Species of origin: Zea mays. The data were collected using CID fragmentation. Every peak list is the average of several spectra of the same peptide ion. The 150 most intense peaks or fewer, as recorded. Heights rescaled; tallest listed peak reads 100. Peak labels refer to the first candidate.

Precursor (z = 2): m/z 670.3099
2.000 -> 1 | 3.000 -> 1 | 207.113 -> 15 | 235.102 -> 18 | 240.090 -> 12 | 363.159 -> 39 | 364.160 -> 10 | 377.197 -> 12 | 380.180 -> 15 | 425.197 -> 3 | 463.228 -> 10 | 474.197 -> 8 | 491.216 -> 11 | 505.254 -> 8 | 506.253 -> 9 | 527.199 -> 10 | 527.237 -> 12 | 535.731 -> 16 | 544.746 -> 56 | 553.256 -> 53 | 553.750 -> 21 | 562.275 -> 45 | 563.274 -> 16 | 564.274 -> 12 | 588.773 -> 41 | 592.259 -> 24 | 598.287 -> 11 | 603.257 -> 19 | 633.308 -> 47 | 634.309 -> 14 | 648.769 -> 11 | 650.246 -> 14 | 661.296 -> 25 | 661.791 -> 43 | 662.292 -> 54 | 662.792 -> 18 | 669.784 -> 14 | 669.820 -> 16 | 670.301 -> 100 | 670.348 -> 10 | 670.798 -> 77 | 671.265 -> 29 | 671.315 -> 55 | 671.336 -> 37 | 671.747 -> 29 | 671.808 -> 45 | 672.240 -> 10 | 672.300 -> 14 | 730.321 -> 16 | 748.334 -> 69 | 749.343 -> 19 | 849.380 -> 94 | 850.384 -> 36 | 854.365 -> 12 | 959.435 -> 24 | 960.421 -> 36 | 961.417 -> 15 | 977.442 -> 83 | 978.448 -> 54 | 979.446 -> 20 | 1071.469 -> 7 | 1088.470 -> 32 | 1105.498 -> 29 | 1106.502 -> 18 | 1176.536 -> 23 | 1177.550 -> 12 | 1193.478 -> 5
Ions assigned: 670.301 precursor^2, 849.380 y8, 977.442 y9, 670.798 precursor^2 iso1, 748.334 y7, 544.746 y10-NH3^2, 978.448 y9 iso1, 662.292 precursor-NH3^2 iso1, 553.256 y10^2, 633.308 y6, 562.275 y5, 661.791 precursor-NH3^2, 588.773 y11^2, 363.159 b3, 960.421 y9-NH3, 850.384 y8 iso1, 1088.470 y10-NH3, 1105.498 y10, 661.296 precursor-H2O^2, 592.259 b5, 959.435 y9-H2O, 1176.536 y11, 553.750 y10^2 iso1, 979.446 y9 iso2, 749.343 y7 iso1, 1106.502 y10 iso1, 235.102 b2, 662.792 precursor-NH3^2 iso2, 563.274 y5 iso1, 730.321 y7-H2O, 207.113 a2, 961.417 y9-NH3 iso1, 634.309 y6 iso1, 564.274 a5, 1177.550 y11 iso1, 377.197 y3, 491.216 b4, 364.160 b3 iso1, 463.228 a4, 474.197 b4-NH3, 505.254 y4, 1193.478 b11, 425.197 y8^2
Candidate: YAQQTDAGQETK
Probability: 0.99
Calculated monoisotopic mass: 1338.6052 Da